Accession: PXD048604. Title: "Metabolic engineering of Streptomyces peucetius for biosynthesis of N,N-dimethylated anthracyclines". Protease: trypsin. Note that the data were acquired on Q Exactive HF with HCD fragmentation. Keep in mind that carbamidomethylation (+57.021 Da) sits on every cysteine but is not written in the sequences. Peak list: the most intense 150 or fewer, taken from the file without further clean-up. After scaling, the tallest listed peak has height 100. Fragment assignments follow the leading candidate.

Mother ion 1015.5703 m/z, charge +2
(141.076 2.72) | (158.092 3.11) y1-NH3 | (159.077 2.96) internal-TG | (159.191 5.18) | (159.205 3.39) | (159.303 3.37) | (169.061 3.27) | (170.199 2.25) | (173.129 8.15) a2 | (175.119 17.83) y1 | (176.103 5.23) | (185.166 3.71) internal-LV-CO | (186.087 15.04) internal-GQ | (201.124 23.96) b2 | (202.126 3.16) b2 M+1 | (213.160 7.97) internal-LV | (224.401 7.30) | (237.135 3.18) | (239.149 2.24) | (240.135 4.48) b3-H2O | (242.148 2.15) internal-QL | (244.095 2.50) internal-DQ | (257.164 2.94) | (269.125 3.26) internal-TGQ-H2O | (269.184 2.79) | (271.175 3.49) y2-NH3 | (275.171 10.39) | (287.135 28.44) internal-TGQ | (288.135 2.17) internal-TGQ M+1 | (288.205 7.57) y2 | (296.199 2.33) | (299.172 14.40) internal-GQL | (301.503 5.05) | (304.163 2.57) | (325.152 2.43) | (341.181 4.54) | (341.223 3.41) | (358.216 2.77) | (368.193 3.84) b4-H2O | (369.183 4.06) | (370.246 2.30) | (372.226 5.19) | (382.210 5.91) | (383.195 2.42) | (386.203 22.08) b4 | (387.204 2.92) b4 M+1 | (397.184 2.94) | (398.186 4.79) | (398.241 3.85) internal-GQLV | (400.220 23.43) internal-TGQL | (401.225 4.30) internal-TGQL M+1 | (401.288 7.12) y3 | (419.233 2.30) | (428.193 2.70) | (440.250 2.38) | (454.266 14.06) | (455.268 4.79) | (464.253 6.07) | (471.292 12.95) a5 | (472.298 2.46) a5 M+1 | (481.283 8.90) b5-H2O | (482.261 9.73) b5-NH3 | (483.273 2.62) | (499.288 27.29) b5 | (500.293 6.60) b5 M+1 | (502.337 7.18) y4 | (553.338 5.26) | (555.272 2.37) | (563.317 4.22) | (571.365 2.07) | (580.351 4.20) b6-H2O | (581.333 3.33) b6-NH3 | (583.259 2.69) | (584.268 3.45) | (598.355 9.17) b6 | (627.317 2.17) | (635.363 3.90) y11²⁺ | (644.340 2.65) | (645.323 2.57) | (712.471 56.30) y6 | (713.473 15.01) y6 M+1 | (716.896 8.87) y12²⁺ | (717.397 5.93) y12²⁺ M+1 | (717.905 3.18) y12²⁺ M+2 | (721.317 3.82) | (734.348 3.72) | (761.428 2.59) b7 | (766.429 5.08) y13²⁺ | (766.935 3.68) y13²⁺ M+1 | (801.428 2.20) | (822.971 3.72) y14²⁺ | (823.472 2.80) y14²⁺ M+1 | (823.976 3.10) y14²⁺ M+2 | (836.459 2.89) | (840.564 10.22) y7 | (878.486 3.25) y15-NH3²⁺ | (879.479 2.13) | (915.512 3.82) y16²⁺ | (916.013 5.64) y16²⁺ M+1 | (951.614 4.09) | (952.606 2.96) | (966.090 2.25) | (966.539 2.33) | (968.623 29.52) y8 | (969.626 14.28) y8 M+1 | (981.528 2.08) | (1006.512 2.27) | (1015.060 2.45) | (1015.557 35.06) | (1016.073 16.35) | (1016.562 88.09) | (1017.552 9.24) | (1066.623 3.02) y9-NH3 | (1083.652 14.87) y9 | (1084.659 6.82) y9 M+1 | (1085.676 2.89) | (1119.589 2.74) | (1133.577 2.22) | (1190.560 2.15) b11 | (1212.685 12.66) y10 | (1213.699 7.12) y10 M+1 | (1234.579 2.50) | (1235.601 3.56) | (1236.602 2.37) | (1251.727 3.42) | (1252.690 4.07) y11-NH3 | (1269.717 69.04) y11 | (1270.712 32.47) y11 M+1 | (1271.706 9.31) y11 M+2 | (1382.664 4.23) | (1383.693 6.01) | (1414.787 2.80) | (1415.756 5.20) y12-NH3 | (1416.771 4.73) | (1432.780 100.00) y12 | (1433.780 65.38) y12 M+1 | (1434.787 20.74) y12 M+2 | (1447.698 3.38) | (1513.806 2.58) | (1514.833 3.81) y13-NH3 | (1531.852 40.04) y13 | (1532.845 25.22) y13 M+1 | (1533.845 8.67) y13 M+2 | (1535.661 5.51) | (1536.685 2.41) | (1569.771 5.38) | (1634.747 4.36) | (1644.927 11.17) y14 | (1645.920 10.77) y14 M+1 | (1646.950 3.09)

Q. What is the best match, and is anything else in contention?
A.
1. VTGQLVYGEDQKPLTLLR	near certain, 99%